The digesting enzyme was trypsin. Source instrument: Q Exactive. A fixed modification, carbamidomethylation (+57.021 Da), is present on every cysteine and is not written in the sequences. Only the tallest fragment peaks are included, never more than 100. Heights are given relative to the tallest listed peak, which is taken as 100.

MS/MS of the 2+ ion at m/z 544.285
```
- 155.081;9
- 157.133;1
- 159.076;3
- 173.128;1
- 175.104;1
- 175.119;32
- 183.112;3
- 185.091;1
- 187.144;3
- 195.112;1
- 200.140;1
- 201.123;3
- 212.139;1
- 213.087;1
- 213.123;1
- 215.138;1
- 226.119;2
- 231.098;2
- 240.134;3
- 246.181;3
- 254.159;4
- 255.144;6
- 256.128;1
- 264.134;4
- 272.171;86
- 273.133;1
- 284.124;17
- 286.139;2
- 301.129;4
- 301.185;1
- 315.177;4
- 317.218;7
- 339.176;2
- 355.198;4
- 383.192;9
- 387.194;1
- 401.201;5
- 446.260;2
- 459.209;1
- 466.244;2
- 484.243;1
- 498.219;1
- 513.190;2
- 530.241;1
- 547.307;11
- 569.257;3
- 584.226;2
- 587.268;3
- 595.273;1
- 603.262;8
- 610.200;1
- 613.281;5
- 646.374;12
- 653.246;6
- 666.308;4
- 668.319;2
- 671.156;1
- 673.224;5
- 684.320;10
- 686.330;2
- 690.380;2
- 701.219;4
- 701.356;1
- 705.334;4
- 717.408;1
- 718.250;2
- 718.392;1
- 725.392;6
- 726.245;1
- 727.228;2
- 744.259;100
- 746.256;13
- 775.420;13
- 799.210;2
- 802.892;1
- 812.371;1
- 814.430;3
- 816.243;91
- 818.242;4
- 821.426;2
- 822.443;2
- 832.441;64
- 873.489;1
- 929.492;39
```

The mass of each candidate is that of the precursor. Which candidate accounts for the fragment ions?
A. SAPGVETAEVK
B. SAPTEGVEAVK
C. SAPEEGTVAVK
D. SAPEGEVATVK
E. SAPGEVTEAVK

Candidate E: SAPGEVTEAVK.

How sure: 99%
Fragment ions: 159.076 b2, 226.119 internal APG, 246.181 y2, 256.128 b3, 284.124 internal PGE, 286.139 internal GEV, 315.177 y6-NH3(2+), 317.218 y3, 383.192 internal PGEV, 401.201 internal VTEA, 446.260 y4, 459.209 internal EVTE, 484.243 internal PGEVT, 547.307 y5, 613.281 internal PGEVTE, 646.374 y6, 775.420 y7, 814.430 y8-H2O, 832.441 y8, 929.492 y9